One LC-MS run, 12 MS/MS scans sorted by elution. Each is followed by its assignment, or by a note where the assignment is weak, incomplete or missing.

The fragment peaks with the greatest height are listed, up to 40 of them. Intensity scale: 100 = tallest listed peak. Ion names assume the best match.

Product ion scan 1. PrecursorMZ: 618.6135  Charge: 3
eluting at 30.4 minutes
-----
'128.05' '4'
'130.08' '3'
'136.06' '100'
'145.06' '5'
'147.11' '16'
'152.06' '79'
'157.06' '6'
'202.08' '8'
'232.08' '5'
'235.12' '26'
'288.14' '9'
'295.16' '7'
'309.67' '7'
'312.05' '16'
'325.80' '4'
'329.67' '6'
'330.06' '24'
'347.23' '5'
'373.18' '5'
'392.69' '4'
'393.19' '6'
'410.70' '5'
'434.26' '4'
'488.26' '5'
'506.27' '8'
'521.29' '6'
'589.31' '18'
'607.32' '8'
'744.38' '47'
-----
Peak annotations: 744.38 [y8-H3PO4]; 235.12 [b2]; 589.31 [b6-H2O]; 147.11 [y1]; 288.14 [b3-H2O]; 506.27 [b5]; 607.32 [b6]; 309.67 [y6++]; 295.16 [b6-H2O++]; 393.19 [b4]; 521.29 [y5]; 410.70 [b9-H2O++]; 488.26 [b5-H2O]; 145.06 [internal SG]; 347.23 [y3]; 434.26 [y4]; 130.08 [y1-NH3]
ID: HPASLTSSGSSGS(+79.97)PSSSIK [85%]; another sequence or form [15%]
Precursor mass error: -0.9 ppm
Protein match: Protein TANC1 (TANC1, Q9C0D5)
Neutral mass: 1852.819 Da
Order taken from the database: H1-P2, A3-S4, S7-S13, S17-I18

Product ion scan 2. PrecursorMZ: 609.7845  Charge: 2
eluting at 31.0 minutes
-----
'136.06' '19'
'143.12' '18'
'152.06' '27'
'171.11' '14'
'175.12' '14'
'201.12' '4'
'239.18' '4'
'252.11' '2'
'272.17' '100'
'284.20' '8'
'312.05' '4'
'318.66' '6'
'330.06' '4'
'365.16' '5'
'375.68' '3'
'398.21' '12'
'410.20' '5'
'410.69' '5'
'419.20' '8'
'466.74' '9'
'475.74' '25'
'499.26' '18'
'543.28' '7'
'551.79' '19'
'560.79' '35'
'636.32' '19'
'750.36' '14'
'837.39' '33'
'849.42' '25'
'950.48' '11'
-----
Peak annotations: 272.17 [y2]; 560.79 [parent-H3PO4++]; 837.39 [y8-H3PO4]; 475.74 [y9-H3PO4++]; 849.42 [b9-H3PO4]; 636.32 [y6-H3PO4]; 499.26 [y5-H3PO4]; 143.12 [a2]; 175.12 [y1]; 750.36 [y7-H3PO4]; 171.11 [b2]; 398.21 [y4-H3PO4]; 950.48 [y9-H3PO4]; 284.20 [b3]; 419.20 [y8-H3PO4++]; 318.66 [y6-H3PO4++]; 201.12 [internal LS]; 375.68 [y7-H3PO4++]; 252.11 [internal NH]
ID: GLLSNHTGS(+79.97)PR [99%]
Precursor mass error: -0.8 ppm
Protein match: Chromatin assembly factor 1 subunit A (CHAF1A, Q13111)
Neutral mass: 1217.554 Da
Order taken from the database: G1-L2, S4-S9

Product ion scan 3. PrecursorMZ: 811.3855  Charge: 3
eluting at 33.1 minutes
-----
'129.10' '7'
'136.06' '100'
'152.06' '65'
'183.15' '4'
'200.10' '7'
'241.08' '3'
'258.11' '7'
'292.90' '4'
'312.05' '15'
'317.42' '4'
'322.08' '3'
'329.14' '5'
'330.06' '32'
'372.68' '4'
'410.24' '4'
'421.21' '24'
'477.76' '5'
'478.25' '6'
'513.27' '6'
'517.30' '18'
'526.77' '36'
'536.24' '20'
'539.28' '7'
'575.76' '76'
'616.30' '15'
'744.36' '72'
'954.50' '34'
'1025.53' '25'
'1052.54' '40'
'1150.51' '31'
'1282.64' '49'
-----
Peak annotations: 575.76 [y12++]; 744.36 [b7]; 1282.64 [b12]; 1052.54 [y12-H3PO4]; 526.77 [y12-H3PO4++]; 954.50 [b9]; 1150.51 [y12]; 1025.53 [b10]; 421.21 [b8++]; 517.30 [y5]; 616.30 [b6]; 129.10 [y1-H2O]; 258.11 [internal EQ]; 200.10 [internal AQ]; 539.28 [internal PLAQE]; 513.27 [b10++]; 478.25 [y11-H3PO4++]; 477.76 [b9++]; 329.14 [internal AQE]; 372.68 [b7++]
ID: RATASEQPLAQEPPASGGS(+79.97)PATTK [70%]; RATASEQPLAQEPPAS(+79.97)GGSPATTK [20%]
The doubt is over which residue is modified.
Protein match: Ladinin-1 (LAD1, O00515)
Neutral mass: 2431.135 Da

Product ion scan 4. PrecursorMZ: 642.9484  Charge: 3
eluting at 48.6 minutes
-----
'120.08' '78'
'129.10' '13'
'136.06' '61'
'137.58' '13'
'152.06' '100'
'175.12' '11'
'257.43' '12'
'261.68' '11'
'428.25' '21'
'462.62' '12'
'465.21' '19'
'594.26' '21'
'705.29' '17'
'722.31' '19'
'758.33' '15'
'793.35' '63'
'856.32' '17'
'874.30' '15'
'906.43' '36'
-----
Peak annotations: 120.08 [imm. F]; 793.35 [y7]; 906.43 [y8]; 594.26 [y5]; 465.21 [y4]; 722.31 [y6]; 856.32 [b7-H2O]; 705.29 [y6-NH3]; 129.10 [y1-H2O]
ID: KTS(+79.97)DFNTFLAQEGC(+57.02)TK [45%]; KT(+79.97)SDFNTFLAQEGC(+57.02)TK [40%]; another sequence or form [15%]
The doubt is over which residue is modified.
Protein match: Cysteine and histidine-rich domain-containing protein 1 (CHORDC1, Q9UHD1)
Neutral mass: 1925.823 Da

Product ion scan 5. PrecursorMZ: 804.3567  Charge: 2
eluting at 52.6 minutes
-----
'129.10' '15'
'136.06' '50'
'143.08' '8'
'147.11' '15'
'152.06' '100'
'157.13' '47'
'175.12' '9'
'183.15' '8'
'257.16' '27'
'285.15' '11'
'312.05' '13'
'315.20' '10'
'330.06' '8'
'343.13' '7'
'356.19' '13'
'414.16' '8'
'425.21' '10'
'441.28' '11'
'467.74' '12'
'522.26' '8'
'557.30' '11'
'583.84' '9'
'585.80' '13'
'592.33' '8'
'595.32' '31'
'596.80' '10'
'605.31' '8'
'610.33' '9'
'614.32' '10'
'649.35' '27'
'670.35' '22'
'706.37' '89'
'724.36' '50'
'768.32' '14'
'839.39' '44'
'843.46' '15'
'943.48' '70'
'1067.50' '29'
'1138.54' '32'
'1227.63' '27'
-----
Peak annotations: 706.37 [y8]; 157.13 [a2]; 649.35 [y7]; 129.10 [y1-H2O]; 147.11 [y1]; 356.19 [b5]; 285.15 [internal IGGG]; 592.33 [y6]
ID: AIGGGLS(+79.97)S(+79.97)VGGGSSTIK [90%]
Precursor mass error: -1.0 ppm
Neutral mass: 1606.699 Da
Order taken from the database: A1-G5, L6-V9, G12-I16

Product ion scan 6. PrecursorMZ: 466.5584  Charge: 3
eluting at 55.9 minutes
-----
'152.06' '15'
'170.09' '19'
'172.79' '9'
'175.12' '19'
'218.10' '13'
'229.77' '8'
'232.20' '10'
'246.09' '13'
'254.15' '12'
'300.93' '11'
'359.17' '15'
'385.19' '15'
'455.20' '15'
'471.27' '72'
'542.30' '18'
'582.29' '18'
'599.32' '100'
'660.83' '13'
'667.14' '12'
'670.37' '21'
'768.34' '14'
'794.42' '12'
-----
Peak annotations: 599.32 [y6-H3PO4]; 471.27 [y4-H3PO4]; 670.37 [y7-H3PO4]; 175.12 [y1]; 455.20 [y3]; 359.17 [b3]; 768.34 [y7]; 246.09 [b2]; 218.10 [a2]
ID: NMLGTLAGANS(+79.97)LR [99%]
Precursor mass error: -0.0 ppm
Protein match: Plakophilin-1 (PKP1, Q13835)
Neutral mass: 1396.653 Da
Order taken from the database: N1-M2, G4-L6, A7-N10, S11-L12

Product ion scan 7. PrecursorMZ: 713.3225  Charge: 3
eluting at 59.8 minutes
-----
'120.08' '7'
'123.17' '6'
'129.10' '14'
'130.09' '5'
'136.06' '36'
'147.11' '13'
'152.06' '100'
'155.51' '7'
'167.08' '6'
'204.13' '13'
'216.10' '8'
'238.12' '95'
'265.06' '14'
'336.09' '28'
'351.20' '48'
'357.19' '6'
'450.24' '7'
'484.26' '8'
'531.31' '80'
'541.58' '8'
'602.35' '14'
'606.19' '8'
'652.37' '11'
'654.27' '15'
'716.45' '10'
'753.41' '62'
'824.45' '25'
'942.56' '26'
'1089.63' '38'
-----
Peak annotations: 753.41 [y7]; 351.20 [y3]; 824.45 [y8]; 129.10 [y1-H2O]; 147.11 [y1]; 204.13 [y2]; 652.37 [y6]; 120.08 [imm. F]; 130.09 [y1-NH3]
ID: GTLS(+79.97)DSEIETNSATSTIFGK [20%]; GTLSDSEIET(+79.97)NSATSTIFGK [20%]; GTLSDSEIETNS(+79.97)ATSTIFGK [20%]; GTLSDS(+79.97)EIETNSATSTIFGK [15%]; another sequence or form [25%]
The doubt is over which residue is modified.
Neutral mass: 2136.946 Da

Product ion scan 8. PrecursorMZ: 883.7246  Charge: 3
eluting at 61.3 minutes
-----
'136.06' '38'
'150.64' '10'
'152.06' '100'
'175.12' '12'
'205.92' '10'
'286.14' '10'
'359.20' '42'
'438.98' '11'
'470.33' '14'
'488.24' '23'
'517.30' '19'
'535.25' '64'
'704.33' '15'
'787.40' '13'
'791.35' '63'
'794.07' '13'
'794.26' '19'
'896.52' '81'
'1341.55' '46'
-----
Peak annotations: 791.35 [y7]; 1341.55 [y12]; 359.20 [y3]; 488.24 [y4]; 704.33 [y6]; 175.12 [y1]
ID: S(+79.97)SDPALIGLSTSVSDSNFSSEEPSR [35%]; SS(+79.97)DPALIGLSTSVSDSNFSSEEPSR [25%]; SSDPALIGLS(+79.97)TSVSDSNFSSEEPSR [15%]; SSDPALIGLSTS(+79.97)VSDSNFSSEEPSR [5%]; another sequence or form [20%]
The doubt is over which residue is modified.
Neutral mass: 2648.152 Da

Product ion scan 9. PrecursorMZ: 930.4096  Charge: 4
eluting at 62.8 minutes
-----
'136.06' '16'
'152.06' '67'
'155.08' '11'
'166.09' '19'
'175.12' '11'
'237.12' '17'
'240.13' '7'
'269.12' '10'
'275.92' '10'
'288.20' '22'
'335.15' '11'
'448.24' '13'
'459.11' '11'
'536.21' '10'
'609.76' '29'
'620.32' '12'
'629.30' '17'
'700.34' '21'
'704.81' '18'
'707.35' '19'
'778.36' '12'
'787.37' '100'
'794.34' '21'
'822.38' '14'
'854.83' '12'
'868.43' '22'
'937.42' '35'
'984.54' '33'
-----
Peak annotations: no assignments
ID: unassigned
Neutral mass: 3717.609 Da

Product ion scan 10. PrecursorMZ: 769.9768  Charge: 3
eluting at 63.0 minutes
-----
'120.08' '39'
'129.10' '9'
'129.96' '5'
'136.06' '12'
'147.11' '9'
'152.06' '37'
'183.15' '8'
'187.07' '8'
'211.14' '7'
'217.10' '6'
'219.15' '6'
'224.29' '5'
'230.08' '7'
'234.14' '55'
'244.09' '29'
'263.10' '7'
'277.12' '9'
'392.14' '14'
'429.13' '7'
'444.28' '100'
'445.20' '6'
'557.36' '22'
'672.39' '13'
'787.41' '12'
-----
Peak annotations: 444.28 [y4]; 234.14 [y2]; 120.08 [imm. F]; 244.09 [b3]; 557.36 [y5]; 392.14 [internal EFD]; 672.39 [y6]; 787.41 [y7]; 147.11 [y1]; 277.12 [internal EF]; 129.10 [y1-H2O]; 187.07 [internal GE]; 183.15 [internal LP-CO]; 263.10 [internal FD]; 230.08 [internal ND]; 211.14 [internal LP]
ID: GGEFDEFVNDDT(+79.97)DDDLPISK [90%]
Precursor mass error: -0.8 ppm
Protein match: RNA polymerase-associated protein CTR9 homolog (CTR9, Q6PD62)
Neutral mass: 2306.909 Da
Order taken from the database: G1-E3, F4-D13, P17-I18

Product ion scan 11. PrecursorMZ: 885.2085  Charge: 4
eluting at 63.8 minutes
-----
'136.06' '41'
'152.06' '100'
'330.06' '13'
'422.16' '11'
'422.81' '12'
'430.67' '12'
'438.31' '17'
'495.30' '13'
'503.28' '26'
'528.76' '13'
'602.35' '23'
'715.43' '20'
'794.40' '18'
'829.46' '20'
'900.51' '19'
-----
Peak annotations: 503.28 [y4]; 602.35 [y5]; 715.43 [y6]; 900.51 [y8]; 438.31 [b4]
ID: KPVLPALTINPTIAEGPS(+79.97)PTSEGASEANLVDLQK [30%]; KPVLPALT(+79.97)INPTIAEGPSPTSEGASEANLVDLQK [10%]; KPVLPALTINPTIAEGPSPTS(+79.97)EGASEANLVDLQK [5%]; KPVLPALTINPTIAEGPSPTSEGAS(+79.97)EANLVDLQK [5%]; another sequence or form [50%]
The doubt is over which residue is modified.
Neutral mass: 3536.805 Da

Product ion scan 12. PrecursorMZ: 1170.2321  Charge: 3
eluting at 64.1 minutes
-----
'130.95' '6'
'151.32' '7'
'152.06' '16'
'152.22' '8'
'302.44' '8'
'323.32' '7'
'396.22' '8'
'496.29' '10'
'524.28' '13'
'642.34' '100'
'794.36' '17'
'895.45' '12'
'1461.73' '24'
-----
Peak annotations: 642.34 [y6]; 524.28 [b6]; 895.45 [b9]; 496.29 [a6]; 396.22 [internal GPQL]
ID: GAGPQLLEELDNAPGSDAAELELAPART(+79.97)PPDSVK [35%]; GAGPQLLEELDNAPGS(+79.97)DAAELELAPARTPPDSVK [20%]; another sequence or form [45%]
The doubt is over which residue is modified.
Neutral mass: 3507.674 Da

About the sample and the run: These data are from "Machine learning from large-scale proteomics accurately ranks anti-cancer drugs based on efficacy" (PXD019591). Sample origin: Homo sapiens. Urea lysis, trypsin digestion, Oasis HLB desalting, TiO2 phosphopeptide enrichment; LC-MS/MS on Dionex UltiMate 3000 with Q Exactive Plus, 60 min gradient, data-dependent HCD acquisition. Experimental condition: material: cancer cell line. Digested with trypsin. The mass spectrometer was Q Exactive Plus.